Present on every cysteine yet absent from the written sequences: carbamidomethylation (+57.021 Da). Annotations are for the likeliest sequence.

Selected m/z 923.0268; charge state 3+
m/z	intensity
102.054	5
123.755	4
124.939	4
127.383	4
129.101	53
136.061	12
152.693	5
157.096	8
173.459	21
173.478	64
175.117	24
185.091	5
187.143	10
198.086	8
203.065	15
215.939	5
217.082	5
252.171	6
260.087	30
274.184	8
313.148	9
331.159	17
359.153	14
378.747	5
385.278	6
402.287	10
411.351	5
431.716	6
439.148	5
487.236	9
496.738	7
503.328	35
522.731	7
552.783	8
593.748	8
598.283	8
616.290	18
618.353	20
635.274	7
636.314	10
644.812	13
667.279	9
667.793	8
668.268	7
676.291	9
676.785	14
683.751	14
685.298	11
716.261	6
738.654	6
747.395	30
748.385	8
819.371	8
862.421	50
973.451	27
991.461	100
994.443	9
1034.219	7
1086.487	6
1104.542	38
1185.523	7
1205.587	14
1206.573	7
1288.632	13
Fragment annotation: {"175.12": "y(1)", "274.18": "y(2)", "503.33": "y(4)", "252.17": "y(4)^2", "618.35": "y(5)", "747.40": "y(6)", "862.42": "y(7)", "431.72": "y(7)^2", "991.46": "y(8)", "1104.54": "y(9)", "552.78": "y(9)^2", "1205.59": "y(10)", "203.07": "b(2)", "260.09": "b(3)", "359.15": "b(4)", "616.29": "b(6)", "973.45": "y(8)-H2O", "487.24": "y(8)-H2O^2", "1288.63": "y(11)-H3PO4", "644.81": "y(11)-H3PO4^2", "685.30": "y(11)-NH3^2", "598.28": "b(6)-H2O", "331.16": "a(4)", "129.10": "int GV-CO", "157.10": "int GV", "217.08": "int ES", "102.05": "imm(E)"}
ID: SDGVKESS[Phospho]ES[Phospho]TNT[Phospho]TIEDEDTKVR (prob. 0.20); alternatively SDGVKES[Phospho]SES[Phospho]TNT[Phospho]TIEDEDTKVR (prob. 0.20); alternatively SDGVKES[Phospho]S[Phospho]ESTNT[Phospho]TIEDEDTKVR (prob. 0.15); alternatively SDGVKESSES[Phospho]T[Phospho]NT[Phospho]TIEDEDTKVR (prob. 0.10)
Measured neutral mass: 2766.059 Da

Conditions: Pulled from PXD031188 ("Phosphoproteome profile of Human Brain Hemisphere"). This one is from Homo sapiens. Experimental condition: material: brain, frontal cortex; hemisphere: left; extract: TiO2 phosphopeptide enrichment. Cleaved with trypsin. Instrument: Orbitrap Fusion, HCD.